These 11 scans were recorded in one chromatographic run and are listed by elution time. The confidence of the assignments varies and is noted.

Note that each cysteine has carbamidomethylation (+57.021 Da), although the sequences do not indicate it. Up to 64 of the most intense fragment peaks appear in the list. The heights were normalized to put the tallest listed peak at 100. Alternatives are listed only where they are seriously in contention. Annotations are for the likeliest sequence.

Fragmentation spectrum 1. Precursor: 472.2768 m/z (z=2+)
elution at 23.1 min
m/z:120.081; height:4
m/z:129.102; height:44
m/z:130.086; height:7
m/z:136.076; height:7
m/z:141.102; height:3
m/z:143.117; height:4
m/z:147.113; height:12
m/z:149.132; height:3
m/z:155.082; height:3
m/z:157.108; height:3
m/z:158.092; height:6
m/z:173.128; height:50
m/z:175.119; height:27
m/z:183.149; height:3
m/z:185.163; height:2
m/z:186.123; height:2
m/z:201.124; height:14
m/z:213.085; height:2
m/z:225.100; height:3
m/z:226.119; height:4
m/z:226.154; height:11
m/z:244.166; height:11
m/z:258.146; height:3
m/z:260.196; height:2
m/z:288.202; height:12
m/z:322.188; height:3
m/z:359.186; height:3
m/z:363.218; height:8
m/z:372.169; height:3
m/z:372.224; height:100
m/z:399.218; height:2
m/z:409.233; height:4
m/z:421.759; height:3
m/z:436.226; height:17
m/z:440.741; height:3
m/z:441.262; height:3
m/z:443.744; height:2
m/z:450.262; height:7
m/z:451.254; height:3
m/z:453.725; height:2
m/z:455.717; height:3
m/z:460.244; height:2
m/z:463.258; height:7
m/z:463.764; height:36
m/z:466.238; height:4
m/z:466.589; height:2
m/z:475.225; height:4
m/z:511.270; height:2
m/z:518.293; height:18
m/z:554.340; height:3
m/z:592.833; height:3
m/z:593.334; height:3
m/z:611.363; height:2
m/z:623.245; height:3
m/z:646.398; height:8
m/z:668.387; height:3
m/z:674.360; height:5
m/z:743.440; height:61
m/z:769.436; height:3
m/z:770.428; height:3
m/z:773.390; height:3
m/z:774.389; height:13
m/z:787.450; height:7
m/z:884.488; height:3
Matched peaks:
mz,ion
157.11,y1-H2O
158.09,y1-NH3
175.12,y1
441.26,b5
463.76,prec-NH3++
554.34,b6
611.36,b7
668.39,b8
674.36,y8
769.44,b9
770.43,y9-NH3
787.45,y9
Suggested sequence: RLGGGLGGTR [90%]
Modifications: none
Formula: C38H70N16O12
Calculated monoisotopic mass: 942.5359 Da
Matched intensity: 17%
Neutral mass: 942.539 Da
Order taken from the database: none

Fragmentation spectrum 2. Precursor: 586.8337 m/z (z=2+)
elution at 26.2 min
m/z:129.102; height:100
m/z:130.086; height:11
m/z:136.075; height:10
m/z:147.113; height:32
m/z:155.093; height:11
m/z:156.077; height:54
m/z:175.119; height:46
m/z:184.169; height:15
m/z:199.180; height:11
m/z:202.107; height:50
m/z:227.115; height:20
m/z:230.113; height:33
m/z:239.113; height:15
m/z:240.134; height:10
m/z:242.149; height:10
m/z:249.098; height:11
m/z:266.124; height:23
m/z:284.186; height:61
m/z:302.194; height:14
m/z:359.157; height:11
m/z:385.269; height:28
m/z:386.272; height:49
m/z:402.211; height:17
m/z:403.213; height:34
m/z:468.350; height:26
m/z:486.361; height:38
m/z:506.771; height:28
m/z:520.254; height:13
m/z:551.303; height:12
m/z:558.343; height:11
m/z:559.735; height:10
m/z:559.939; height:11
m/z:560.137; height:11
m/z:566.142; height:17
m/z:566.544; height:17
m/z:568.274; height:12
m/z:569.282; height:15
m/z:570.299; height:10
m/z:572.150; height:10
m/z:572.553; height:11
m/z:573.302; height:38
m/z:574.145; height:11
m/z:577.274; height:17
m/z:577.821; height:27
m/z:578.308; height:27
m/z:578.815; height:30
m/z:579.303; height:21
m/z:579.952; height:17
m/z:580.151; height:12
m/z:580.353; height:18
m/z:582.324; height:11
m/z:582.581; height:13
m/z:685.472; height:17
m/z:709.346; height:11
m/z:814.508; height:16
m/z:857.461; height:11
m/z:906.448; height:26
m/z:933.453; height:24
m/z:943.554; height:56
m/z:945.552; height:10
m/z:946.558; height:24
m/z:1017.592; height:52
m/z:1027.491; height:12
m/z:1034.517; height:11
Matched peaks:
mz,ion
175.12,y1
230.11,b2
359.16,b3
685.47,y6
814.51,y7
943.55,y8
Suggested sequence: TQEEIVAKVR [90%]
Modifications: none
Formula: C50H89N15O17
Calculated monoisotopic mass: 1171.6561 Da
Matched intensity: 12%
Neutral mass: 1171.653 Da
Order taken from the database: T1-Q2, I5-V9

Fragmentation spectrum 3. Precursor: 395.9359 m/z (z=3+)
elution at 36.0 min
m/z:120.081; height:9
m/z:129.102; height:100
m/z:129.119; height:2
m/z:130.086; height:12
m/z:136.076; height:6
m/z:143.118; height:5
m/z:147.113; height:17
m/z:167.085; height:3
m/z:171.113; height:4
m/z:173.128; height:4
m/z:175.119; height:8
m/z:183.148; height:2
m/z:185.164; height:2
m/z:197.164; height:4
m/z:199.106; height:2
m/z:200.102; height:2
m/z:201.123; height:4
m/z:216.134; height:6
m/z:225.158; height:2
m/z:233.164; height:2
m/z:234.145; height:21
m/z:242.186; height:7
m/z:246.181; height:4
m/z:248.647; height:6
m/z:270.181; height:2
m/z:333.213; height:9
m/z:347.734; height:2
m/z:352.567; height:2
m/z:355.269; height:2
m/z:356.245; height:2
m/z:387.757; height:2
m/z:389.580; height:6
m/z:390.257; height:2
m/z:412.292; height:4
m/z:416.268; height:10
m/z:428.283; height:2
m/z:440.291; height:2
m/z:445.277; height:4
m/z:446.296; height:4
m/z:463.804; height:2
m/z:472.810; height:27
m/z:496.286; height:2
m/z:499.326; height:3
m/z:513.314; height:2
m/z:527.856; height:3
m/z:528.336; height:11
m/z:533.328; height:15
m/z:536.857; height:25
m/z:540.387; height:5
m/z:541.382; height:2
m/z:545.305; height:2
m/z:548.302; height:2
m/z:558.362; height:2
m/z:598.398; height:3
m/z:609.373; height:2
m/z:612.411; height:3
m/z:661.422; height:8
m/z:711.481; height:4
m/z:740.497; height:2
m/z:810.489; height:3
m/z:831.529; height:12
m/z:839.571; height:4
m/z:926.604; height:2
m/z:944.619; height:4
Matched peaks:
mz,ion
129.10,y1-H2O
130.09,y1-NH3
143.12,int LG-CO
147.11,y1
171.11,int LG
173.13,int SL-CO
201.12,int SL
216.13,y2-H2O
225.16,b2-NH3
234.15,y2
242.19,b2
333.21,y3
355.27,b3
387.76,y7++
390.26,prec-NH3+++
412.29,b4
416.27,y8++
428.28,y4-H2O
446.30,y4
463.80,y9-H2O++
472.81,y9++
527.86,y10-H2O++
533.33,y5
536.86,y10++
661.42,y6
740.50,b7
831.53,y8
926.60,y9-H2O
944.62,y9
Suggested sequence: IKLGLKSLVSK [75%]; else IKLGIKSLVSK [25%]
Neutral mass: 1184.786 Da

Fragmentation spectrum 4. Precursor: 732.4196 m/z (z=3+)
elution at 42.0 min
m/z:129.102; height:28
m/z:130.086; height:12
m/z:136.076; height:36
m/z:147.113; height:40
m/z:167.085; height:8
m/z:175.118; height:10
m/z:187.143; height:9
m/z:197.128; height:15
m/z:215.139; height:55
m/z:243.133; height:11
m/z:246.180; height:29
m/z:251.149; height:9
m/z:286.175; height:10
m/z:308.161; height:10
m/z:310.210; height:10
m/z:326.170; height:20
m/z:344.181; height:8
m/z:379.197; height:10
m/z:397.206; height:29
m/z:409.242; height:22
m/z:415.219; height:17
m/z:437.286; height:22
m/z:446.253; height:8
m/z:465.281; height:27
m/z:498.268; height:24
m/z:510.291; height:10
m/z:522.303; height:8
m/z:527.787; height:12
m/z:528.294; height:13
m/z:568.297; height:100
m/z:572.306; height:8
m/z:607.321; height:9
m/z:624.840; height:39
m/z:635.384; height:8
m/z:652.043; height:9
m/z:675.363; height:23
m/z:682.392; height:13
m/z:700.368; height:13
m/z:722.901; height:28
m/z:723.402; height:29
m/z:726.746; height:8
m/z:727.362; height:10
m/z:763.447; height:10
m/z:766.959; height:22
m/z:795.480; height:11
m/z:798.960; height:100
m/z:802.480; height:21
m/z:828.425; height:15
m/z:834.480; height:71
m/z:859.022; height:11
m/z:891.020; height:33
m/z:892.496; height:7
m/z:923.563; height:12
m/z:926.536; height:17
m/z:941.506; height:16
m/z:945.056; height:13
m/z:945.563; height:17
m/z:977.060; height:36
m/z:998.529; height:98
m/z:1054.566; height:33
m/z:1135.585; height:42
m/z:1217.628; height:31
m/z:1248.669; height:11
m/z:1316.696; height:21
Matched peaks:
mz,ion
175.12,y1
215.14,a2
243.13,b2
286.18,int ITA
326.17,b3-H2O
344.18,b3
397.21,b4-H2O
415.22,b4
498.27,y4
510.29,b5-H2O
528.29,b5
682.39,y6
726.75,prec-NH3+++
766.96,y14-CH4SO++
795.48,y7
798.96,y14++
802.48,y15-CH4SO++
834.48,y15++
859.02,y16-CH4SO++
891.02,y16++
923.56,y8
926.54,y17++
977.06,y18++
Suggested sequence: EITALAPSTM(+15.99)KIKIIAPPER [99%]
Modifications: oxidation on M10
Formula: C98H171N25O29S
Calculated monoisotopic mass: 2194.2395 Da
Matched intensity: 38%
Neutral mass: 2194.237 Da
Order taken from the database: E1-I2, P7-I12, I15-A16, P17-E19
Probably mixed in: LTLHGLQQYYVK/2 at m/z 731.90, with y1 147.11, y2 246.18, y3 409.24, b4 465.28, b5 522.30, y4 572.31, b6 635.38, y5 700.37, b7 763.45, y6 828.43, y7 941.51, y8 998.53, b9 1054.57, y9 1135.59, b10 1217.63, y10 1248.67, b11 1316.70

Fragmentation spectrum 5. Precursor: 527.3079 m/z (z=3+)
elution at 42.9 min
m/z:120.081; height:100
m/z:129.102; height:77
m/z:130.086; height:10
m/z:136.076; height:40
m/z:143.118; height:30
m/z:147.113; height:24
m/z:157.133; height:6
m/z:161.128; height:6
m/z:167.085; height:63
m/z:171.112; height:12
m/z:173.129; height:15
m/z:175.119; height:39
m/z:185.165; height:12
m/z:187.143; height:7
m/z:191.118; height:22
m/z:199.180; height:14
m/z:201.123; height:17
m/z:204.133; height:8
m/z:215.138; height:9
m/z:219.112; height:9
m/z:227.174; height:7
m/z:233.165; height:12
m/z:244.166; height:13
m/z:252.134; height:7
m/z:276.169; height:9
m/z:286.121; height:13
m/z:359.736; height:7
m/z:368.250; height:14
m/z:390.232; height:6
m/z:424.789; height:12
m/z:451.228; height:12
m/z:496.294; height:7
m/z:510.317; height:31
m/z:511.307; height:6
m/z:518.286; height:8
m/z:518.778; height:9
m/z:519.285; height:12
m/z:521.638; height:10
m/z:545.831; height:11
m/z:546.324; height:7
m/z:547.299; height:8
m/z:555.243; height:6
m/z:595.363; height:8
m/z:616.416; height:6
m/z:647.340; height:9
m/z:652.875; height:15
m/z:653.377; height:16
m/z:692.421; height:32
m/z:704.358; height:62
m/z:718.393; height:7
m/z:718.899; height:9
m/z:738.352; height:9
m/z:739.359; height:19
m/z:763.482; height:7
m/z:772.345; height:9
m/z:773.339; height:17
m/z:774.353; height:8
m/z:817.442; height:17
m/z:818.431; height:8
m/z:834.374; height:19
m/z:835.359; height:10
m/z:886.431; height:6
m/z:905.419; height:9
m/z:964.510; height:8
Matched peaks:
mz,ion
120.08,F immonium
129.10,y1-H2O
130.09,y1-NH3
147.11,y1
204.13,y2
276.17,b2
390.23,y4
518.29,y5
521.64,prec-NH3+++
616.42,b5
647.34,y6
652.88,y12++
653.38,y12++ M+1
704.36,y7
763.48,b6
817.44,y8
964.51,y9
Suggested sequence: KFKLVFLGEQSVGK [99%]
Modifications: none
Formula: C75H122N18O19
Calculated monoisotopic mass: 1578.9134 Da
Matched intensity: 37%
Neutral mass: 1578.902 Da
Order taken from the database: K1-F2, K3-V5, S11-V12

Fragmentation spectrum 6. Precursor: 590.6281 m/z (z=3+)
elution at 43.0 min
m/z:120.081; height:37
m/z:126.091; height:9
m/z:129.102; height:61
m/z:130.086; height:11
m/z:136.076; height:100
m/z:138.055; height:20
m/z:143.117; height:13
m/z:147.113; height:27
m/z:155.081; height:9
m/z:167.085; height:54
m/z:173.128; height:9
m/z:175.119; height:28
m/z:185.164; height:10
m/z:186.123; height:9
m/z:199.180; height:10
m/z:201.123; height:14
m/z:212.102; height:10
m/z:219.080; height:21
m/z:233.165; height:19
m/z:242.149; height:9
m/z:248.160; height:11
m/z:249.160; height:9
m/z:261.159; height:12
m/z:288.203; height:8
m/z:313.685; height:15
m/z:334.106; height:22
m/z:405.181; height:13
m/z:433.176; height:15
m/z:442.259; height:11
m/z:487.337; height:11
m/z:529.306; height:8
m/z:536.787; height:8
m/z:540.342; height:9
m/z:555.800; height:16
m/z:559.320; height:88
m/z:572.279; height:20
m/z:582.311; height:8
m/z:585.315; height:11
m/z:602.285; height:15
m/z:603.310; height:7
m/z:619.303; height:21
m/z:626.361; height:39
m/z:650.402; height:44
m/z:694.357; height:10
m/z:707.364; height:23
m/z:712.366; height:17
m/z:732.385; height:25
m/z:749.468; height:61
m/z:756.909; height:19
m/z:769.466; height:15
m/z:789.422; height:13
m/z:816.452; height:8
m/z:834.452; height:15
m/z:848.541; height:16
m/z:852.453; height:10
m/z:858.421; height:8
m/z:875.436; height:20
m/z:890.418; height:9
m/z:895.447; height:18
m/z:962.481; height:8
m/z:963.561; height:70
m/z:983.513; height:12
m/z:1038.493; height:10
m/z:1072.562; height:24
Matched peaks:
mz,ion
129.10,y1-H2O
130.09,y1-NH3
136.08,Y immonium
147.11,y1
248.16,y2
619.30,y5
694.36,b6-H2O
712.37,b6
732.39,y6
875.44,b7
895.45,y7
1038.49,b8
Suggested sequence: YGKSLYYYIQQDTK [90%]
Modifications: none
Formula: C83H120N18O25
Calculated monoisotopic mass: 1768.8672 Da
Matched intensity: 25%
Neutral mass: 1768.862 Da
Order taken from the database: Y1-Y6, Q10-D12

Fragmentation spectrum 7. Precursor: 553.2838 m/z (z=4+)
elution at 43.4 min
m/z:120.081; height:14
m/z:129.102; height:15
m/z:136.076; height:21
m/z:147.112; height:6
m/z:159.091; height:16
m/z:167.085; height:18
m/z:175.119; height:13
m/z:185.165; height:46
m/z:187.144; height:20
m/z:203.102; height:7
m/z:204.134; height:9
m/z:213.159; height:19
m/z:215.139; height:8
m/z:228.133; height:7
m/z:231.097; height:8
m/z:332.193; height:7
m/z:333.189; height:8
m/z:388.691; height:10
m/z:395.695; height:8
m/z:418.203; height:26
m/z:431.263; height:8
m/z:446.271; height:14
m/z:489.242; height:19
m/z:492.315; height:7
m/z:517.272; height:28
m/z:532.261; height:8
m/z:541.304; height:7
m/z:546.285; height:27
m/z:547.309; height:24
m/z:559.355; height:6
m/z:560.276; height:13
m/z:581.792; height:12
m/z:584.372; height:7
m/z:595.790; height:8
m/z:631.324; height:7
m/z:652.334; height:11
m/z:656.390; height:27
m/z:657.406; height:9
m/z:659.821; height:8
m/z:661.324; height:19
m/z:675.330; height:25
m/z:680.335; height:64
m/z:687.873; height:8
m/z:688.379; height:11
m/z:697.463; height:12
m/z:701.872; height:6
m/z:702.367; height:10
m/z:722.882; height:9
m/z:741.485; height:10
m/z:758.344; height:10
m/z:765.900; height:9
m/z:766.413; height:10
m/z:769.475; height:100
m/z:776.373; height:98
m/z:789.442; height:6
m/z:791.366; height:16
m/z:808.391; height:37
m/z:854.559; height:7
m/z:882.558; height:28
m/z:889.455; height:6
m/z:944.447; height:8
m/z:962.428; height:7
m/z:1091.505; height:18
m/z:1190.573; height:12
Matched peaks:
mz,ion
120.08,F immonium
136.08,Y immonium
175.12,y1
185.17,a2
213.16,b2
333.19,int KGF
395.70,y6-H2O++
418.20,y3
517.27,y4
652.33,b12++
680.34,y5
701.87,b13++
765.90,b14++
791.37,y6-NH3
808.39,y6
889.46,y7-H2O
Suggested sequence: IVGCSVHKGFAFVQYVNER [90%]
Modifications: only the fixed ones
Formula: C100H152N28O27S
Calculated monoisotopic mass: 2209.1102 Da
Matched intensity: 31%
Neutral mass: 2209.106 Da
Order taken from the database: I1-V2, G3-F12, N17-E18
Probably mixed in: TIKLQIWDTAGQER/3 at m/z 553.63, with b2 215.14, y4 489.24, y5 560.28, b5 584.37, y6 661.32, b6 697.46, y8 962.43

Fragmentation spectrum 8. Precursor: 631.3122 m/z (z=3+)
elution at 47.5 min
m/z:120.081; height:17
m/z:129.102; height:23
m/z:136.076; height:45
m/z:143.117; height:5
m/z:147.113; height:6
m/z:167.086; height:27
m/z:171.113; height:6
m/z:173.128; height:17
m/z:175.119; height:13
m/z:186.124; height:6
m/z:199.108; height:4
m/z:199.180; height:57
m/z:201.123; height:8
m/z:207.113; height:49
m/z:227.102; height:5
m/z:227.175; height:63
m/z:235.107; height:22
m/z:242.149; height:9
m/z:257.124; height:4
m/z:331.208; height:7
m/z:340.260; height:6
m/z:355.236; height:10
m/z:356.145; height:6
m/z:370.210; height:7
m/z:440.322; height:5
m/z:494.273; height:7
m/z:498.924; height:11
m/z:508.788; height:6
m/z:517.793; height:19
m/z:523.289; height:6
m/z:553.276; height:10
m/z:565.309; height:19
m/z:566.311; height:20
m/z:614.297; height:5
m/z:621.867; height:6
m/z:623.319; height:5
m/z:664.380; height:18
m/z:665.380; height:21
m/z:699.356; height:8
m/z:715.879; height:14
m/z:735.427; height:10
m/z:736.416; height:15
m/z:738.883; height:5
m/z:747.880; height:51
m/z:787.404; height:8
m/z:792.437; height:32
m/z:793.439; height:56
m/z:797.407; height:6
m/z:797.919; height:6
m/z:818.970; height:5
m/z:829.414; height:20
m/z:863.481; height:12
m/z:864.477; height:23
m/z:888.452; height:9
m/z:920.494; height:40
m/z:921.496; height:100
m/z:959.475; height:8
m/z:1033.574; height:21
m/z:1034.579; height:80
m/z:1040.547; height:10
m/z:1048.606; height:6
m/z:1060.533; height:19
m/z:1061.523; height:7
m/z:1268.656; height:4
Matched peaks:
mz,ion
120.08,F immonium
129.10,y1-H2O
136.08,Y immonium
147.11,y1
207.11,a2
235.11,b2
356.15,int PEE
498.92,y13+++
523.29,y4
553.28,y14+++
699.36,y12++
715.88,y13-CH4SO++
747.88,y13++
797.41,y14-CH4SO++
829.41,y14++
1040.55,y9
1268.66,y11
Suggested sequence: SFYPEEVSSMVLTKM(+15.99)K [85%]; else SFYPEEVSSM(+15.99)VLTKMK [5%]
Modifications: oxidation on M15
Formula: C84H134N18O27S2
Calculated monoisotopic mass: 1890.9107 Da
Matched intensity: 27%
Neutral mass: 1890.915 Da
Order taken from the database: S1-F2, E6-V7, S8-L12, T13-M15
Probably mixed in: LLLGAGAVAYGVR/2 at m/z 630.37, with y1 175.12, b2 227.18, y3 331.21, b3 340.26, y4 494.27, y5 565.31, y6 664.38, y8 792.44, y10 920.49, y11 1033.57

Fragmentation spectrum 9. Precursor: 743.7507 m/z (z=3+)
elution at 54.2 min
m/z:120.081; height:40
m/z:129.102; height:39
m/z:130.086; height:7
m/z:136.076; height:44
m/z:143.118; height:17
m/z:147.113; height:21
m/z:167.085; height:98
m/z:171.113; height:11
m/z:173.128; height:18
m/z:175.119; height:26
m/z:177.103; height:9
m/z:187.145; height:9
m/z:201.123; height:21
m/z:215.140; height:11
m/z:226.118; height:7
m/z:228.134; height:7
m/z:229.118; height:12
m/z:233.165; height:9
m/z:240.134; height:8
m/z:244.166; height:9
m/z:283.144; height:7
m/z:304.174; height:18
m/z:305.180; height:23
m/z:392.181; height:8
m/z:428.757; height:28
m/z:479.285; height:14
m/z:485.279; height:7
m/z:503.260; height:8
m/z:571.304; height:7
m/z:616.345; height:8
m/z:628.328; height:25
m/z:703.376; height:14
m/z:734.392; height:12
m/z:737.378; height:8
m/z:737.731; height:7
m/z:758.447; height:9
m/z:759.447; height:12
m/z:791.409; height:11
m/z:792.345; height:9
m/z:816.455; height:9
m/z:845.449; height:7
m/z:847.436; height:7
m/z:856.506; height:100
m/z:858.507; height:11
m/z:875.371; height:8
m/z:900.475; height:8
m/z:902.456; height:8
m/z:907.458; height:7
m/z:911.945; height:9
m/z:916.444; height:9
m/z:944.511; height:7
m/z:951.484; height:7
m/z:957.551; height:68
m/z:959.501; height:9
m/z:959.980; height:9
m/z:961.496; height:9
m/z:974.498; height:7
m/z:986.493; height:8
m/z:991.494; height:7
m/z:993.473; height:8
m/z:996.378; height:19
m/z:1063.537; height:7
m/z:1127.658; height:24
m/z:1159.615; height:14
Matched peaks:
mz,ion
173.13,a2
175.12,y1
201.12,b2
428.76,y7++
479.29,y8++
571.30,b13-H2O++
628.33,b14-NH3++
703.38,b7
759.45,y6
816.46,b8
856.51,y7
944.51,b10
957.55,y8
1127.66,y10
1159.62,b13
Suggested sequence: TVKSVGMIAGGTGITPMLQVIR [90%]
Modifications: none
Formula: C97H173N27O28S2
Calculated monoisotopic mass: 2228.2385 Da
Matched intensity: 37%
Neutral mass: 2228.230 Da
Order taken from the database: T1-V2, K3-M7, A9-G10, G11-T12, M17-I21

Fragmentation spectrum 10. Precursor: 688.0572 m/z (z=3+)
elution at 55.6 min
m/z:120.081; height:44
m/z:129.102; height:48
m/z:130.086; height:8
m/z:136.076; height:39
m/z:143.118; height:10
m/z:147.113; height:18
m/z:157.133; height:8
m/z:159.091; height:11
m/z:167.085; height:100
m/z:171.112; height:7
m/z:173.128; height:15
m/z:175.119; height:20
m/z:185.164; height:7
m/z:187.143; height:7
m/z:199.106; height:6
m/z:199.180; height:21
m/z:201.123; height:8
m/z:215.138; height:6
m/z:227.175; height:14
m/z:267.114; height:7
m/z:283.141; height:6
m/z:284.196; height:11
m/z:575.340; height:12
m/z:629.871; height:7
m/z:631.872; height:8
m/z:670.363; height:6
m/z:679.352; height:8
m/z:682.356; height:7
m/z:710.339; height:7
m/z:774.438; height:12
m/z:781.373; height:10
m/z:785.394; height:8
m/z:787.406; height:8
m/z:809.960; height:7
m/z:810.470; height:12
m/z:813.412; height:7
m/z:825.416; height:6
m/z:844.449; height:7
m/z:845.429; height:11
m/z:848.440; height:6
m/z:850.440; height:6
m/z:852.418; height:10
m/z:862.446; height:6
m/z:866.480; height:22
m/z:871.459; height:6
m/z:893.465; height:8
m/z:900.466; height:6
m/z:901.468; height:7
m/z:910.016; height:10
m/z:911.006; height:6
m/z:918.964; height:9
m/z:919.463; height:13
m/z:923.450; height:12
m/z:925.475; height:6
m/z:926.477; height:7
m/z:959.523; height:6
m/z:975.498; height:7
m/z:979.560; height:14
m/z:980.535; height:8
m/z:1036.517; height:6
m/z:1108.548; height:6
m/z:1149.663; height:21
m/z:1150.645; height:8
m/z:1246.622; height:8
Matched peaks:
mz,ion
129.10,y1-H2O
130.09,y1-NH3
136.08,Y immonium
147.11,y1
710.34,y6
774.44,y15++
781.37,y7
809.96,y16++
810.47,b9-NH3
852.42,y8
910.02,y18++
923.45,y9
979.56,y20-NH3++
1036.52,y10
Suggested sequence: SGVSLAALKKALAAAGYDVEK [90%]
Modifications: none
Formula: C92H156N24O29
Calculated monoisotopic mass: 2061.1470 Da
Matched intensity: 27%
Neutral mass: 2061.150 Da
Order taken from the database: S1-V3, S4-L5, A7-A11, G16-E20

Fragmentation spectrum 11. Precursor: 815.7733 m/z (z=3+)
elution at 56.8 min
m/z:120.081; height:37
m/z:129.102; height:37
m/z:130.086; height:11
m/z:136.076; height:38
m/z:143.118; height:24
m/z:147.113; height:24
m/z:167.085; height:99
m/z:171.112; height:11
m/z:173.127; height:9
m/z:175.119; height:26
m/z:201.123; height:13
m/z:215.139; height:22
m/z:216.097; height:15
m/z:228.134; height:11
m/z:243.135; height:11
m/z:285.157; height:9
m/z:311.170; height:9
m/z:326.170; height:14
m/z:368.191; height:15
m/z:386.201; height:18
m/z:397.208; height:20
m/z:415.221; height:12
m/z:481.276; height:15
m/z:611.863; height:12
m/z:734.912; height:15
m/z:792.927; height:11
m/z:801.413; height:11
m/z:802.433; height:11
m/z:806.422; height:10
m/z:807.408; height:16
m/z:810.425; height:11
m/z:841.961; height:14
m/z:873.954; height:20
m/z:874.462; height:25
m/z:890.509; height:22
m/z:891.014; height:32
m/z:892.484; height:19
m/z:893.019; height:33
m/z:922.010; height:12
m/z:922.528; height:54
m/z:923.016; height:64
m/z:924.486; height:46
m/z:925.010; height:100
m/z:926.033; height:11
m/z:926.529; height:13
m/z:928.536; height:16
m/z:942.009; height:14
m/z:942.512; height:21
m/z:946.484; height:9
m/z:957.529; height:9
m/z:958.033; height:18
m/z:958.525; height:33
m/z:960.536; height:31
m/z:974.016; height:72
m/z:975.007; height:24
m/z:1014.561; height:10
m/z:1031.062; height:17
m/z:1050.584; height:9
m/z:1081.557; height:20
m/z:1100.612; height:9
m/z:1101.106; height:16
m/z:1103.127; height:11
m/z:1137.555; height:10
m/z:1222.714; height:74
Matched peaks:
mz,ion
136.08,Y immonium
143.12,a2
171.11,b2
175.12,y1
285.16,b3
326.17,int VPE
368.19,b4-H2O
386.20,b4
481.28,b5-H2O
611.86,y11++
734.91,y13++
841.96,y15-CH4SO++
873.95,y15++
874.46,y15++ M+1
892.48,y16-CH4SO++
924.49,y16++
942.01,b17-H2O++
942.51,b17-NH3++
974.02,y17++
1222.71,y11
Suggested sequence: GINTLVTYDM(+15.99)VPEPKIIDAALR [90%]
Modifications: oxidation on M10
Formula: C109H181N27O34S
Calculated monoisotopic mass: 2444.2985 Da
Matched intensity: 34%
Neutral mass: 2444.298 Da
Order taken from the database: G1-I2, Y8-D9, M10-V11, P12-L21

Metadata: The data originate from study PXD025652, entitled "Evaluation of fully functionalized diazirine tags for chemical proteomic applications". Material from Homo sapiens was analysed. For digestion, trypsin was used. The spectra come from Orbitrap Fusion Lumos, and fragmentation was by HCD.